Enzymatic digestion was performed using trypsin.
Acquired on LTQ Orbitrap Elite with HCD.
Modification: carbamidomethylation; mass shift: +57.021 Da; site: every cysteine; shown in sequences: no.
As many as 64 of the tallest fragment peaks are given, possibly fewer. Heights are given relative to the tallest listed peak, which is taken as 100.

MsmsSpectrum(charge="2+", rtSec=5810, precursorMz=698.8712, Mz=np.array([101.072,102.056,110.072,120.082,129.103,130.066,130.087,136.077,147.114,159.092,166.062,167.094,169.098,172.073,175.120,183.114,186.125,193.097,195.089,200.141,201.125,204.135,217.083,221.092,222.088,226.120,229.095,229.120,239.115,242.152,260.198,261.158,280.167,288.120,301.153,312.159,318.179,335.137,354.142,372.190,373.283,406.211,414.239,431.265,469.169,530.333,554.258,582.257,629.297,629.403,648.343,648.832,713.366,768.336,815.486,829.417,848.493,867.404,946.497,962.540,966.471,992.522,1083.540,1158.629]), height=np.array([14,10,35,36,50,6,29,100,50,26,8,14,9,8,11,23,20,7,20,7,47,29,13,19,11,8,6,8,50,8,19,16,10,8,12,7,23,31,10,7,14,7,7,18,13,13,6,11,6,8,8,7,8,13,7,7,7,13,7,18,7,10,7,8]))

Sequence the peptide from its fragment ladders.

A neutral mass of 1395.728 Da follows from the precursor at m/z 698.8712 with charge 2+.

y series, read from the C-terminus, beginning at water plus a proton (19.018):
y1 147.114: +128.096 = K
y2 204.135: +57.021 = G
y3 318.179: +114.044 = N
y4 431.265: +113.086 = L/I
y5 530.333: +99.068 = V
y6 629.403: +99.070 = V
y7 815.486: +186.083 = W
y? 1158.629: +343.143 = unidentified residues
Step from the final y ion to the whole peptide (MH+): 238.11 = a gap (could be H + T, in either order)

We read the b series from the N-terminus, starting from a proton (1.007):
b2 239.115: +238.108 = a gap (could be H + T, in either order)
b3 354.142: +115.027 = D
b4 469.169: +115.027 = D
b5 582.257: +113.088 = L/I
b6 768.336: +186.079 = W
b7 867.404: +99.068 = V
b8 966.471: +99.067 = V

Sequence with mass gaps: <gap 238.108>DDLWVVLNGK. Any L could be I.

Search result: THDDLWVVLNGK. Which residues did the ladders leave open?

238.108 Da is TH, whose residues add up to 238.107.
Peptide mass: 1395.715 Da (calculated).

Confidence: 0.99
What each peak is: {"110.072": "imm(H)", "129.103": "y1-H2O", "130.087": "y1-NH3", "147.114": "y1", "159.092": "imm(W)", "186.125": "y2-H2O", "204.135": "y2", "239.115": "b2", "301.153": "y3-NH3", "318.179": "y3", "354.142": "b3", "414.239": "y4-NH3", "431.265": "y4", "469.169": "b4", "530.333": "y5", "554.258": "a5", "582.257": "b5", "629.403": "y6", "648.343": "y11++", "768.336": "b6", "815.486": "y7", "867.404": "b7", "966.471": "b8", "1158.629": "y10"}
Apparently also in the isolation window: YGNVNNDFVLLK [z=2] - b2 221.092, y2 260.198, b3 335.137, y3 373.283, y7 848.493, y8 962.540